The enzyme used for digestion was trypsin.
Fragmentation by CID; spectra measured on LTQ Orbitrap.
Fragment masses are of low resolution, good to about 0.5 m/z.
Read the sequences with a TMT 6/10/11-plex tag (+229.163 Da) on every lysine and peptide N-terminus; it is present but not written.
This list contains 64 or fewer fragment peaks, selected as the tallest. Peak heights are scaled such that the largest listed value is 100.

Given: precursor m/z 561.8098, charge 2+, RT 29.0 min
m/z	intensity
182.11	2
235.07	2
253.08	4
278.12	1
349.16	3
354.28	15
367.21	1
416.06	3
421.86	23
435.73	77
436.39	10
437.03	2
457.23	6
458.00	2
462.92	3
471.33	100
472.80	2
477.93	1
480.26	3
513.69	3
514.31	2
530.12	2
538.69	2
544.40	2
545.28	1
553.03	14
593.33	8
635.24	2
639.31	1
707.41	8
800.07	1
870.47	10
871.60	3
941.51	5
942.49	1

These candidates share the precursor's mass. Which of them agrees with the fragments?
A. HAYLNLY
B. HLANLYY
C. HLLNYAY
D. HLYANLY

Best fit: C
Counting the matched b and y ions gives 4 for A, 6 for B, 13 for C and 5 for D.

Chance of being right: 99%
Fragment ions: 182.11 = y1 | 253.08 = y2 | 416.06 = y3 | 367.21 = b1 | 480.26 = b2 | 593.33 = b3 | 707.41 = b4 | 354.28 = b4++ | 870.47 = b5 | 435.73 = b5++ | 941.51 = b6 | 471.33 = b6++ | 553.03 = prec-H2O++ | 871.60 = b5 isotope | 942.49 = b6 isotope